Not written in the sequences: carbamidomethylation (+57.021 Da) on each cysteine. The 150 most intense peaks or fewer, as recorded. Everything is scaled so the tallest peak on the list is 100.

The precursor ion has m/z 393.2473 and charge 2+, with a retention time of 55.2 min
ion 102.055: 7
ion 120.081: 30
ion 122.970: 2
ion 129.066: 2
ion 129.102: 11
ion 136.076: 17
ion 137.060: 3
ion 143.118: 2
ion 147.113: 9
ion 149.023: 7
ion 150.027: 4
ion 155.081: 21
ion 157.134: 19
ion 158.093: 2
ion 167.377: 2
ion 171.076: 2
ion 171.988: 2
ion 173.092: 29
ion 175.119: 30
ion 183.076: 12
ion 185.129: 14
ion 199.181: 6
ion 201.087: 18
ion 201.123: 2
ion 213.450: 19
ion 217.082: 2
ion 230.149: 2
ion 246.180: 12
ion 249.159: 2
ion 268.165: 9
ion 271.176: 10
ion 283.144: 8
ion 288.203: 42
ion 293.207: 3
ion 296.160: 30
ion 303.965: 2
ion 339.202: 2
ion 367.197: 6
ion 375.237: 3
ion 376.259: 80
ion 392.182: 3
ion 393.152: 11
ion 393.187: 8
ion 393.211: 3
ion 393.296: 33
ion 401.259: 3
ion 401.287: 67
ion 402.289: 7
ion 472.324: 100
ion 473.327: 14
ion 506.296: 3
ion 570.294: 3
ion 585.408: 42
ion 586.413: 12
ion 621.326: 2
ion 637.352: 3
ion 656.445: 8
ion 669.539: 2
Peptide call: EALALLR
Match confidence: high, 99%
Modified residues: none; Elemental formula: C35H64N10O10; Theoretical neutral mass: 784.4807 Da; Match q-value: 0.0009; Source protein: E3 ubiquitin-protein ligase TRIM56 (Trim56, Q80VI1); Location: 239-245
Peak labels:
a1 102.055
int(AL-CO) 157.134
y1-NH3 158.093
a2 173.092
y1 175.119
b2-H2O 183.076
int(AL) 185.129
b2 201.087
y2-NH3 271.176
y2 288.203
y5^2+ 293.207
b3-H2O 296.160
b4-H2O 367.197
y3 401.287
y3 13C 402.289
y4 472.324
y4 13C 473.327
y5 585.408
y5 13C 586.413
y6 656.445

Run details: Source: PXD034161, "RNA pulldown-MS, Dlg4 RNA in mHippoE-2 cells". Sample organism: Mus musculus. Experimental condition: strain: mHippoE-2; material: hippocampal cell line lysate; extract: RNA pulldown, streptavidin-agarose, biotin elution. The digesting enzyme was trypsin. Mass spectrometer: Q Exactive HF.